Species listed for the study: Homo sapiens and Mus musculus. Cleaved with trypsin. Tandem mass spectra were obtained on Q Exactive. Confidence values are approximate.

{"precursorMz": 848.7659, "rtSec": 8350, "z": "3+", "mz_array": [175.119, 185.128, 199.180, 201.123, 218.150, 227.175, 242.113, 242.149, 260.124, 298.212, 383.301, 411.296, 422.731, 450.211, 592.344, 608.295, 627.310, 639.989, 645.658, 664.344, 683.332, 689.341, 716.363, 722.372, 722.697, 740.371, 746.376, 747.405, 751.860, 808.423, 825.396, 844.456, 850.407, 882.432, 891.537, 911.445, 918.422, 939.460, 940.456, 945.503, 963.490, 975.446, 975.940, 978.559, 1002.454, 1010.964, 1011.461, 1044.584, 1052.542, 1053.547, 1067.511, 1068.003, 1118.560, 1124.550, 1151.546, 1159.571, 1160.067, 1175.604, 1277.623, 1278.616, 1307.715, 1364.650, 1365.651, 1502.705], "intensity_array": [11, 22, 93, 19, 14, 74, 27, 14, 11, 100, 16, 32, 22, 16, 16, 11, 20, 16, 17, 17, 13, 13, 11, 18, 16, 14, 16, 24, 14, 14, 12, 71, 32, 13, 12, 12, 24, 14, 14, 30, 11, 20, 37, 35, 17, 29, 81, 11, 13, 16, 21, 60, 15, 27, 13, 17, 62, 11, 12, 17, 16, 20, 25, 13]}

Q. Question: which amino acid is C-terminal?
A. Arginine (R)

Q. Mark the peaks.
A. y_1 175.119; a_2 199.180; b_2 227.175; b_3 298.212; b_4 411.296; y_4 450.211; y_6 664.344; y_13++ 683.332; y_14++ 751.860; y_15++ 825.396; y_8 850.407; y_17++ 918.422; y_9-H2O 945.503; y_9 963.490; y_18++ 975.446; y_18++ 13C 975.940; y_19-NH3++ 1002.454; y_19++ 1010.964; y_20++ 1067.511; y_22++ 1159.571; y_12 1278.616; y_13 1365.651; y_14 1502.705

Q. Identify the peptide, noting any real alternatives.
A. LIALLANGEFHSGEQ(deam)LGETLGMSR [90%]

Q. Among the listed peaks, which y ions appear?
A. y1, y4, y6, y8, y9, y12, y13, y14, y15, y17, y18, y19, y20 and y22.